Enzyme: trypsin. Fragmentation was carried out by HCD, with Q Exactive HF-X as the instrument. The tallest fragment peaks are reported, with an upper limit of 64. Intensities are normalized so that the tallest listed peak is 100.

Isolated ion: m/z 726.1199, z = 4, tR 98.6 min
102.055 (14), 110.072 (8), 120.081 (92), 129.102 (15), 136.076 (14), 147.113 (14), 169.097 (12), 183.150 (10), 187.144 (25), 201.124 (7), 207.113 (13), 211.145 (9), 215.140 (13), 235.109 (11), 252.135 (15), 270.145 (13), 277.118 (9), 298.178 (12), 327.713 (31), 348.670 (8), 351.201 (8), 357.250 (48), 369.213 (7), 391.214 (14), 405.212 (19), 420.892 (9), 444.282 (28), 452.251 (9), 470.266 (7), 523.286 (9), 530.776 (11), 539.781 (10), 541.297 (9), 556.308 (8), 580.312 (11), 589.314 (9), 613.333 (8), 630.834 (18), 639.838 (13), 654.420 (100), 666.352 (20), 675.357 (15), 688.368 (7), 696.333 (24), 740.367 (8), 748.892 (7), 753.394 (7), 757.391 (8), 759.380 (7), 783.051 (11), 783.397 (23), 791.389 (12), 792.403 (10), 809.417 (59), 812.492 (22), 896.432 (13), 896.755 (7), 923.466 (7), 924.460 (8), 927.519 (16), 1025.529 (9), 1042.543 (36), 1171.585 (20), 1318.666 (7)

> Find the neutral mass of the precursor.
The expression (m/z − 1.00728) × 4 evaluates to 2900.450 Da.

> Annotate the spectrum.
147.113 y1 +K; 357.250 y3 +PL; 444.282 y4 +S; 654.420 y6 +PL; 327.713 y6^2; 812.492 y8 +SA; 927.519 y9 +D; 1042.543 y10 +D; 1171.585 y11 +E; 1318.666 y12 +F; 696.333 b6; 348.670 b6^2; 809.417 b7 +I; 405.212 b7^2; 539.781 b10^2 +PAT; 589.314 b11^2 +V; 639.838 b12^2 +T; 675.357 b13^2 +A; 748.892 b14^2 +F; 792.403 b15^2 +S; 129.102 y1-18; 530.776 b10-18^2; 580.312 b11-18^2; 630.834 b12-18^2; 666.352 b13-18^2; 783.397 b15-18^2; 169.097 int PA; 183.150 int IP-28; 201.124 int TV; 207.113 int FS-28; 211.145 int IP; 235.109 int FS; 252.135 int PAT-18; 270.145 int PAT; 277.118 int FE; 298.178 int PLS; 369.213 int PATV; 541.297 int PATVTA; 102.055 E immonium; 110.072 H immonium; 120.081 F immonium

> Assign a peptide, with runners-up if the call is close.
#1 HKSDVEIPATVTAFSFEDDSAPLSPLK (confidence 0.99)

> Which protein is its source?
Gamma-adducin (Add3, Q9QYB5), residues 400 to 426.